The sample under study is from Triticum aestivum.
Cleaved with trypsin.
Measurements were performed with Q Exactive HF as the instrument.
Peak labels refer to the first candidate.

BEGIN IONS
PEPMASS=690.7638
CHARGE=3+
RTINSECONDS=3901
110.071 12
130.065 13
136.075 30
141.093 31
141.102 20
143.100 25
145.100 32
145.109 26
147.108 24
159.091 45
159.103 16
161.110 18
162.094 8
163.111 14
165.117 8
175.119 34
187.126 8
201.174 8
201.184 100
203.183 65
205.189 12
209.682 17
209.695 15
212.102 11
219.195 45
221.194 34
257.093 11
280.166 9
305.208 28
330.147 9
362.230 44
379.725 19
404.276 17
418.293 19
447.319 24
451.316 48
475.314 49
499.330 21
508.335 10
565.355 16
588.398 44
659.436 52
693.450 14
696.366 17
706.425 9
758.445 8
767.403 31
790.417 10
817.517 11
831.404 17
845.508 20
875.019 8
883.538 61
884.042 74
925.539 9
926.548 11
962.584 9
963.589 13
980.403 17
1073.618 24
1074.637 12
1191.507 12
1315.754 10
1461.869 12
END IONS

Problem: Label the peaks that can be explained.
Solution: {"y1": 451.316, "y2": 565.355, "y3++": 499.330, "y6++": 706.425, "b1": 362.230, "b2": 475.314, "b3": 588.398, "b4": 659.436, "b5": 845.508, "b7": 1073.618, "a2": 447.319, "a5": 817.517, "imm W": 159.091, "whole tag": 305.208}

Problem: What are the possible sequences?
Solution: (itraq8)-GILAWLDK(itraq8)NK(itraq8), probability 99%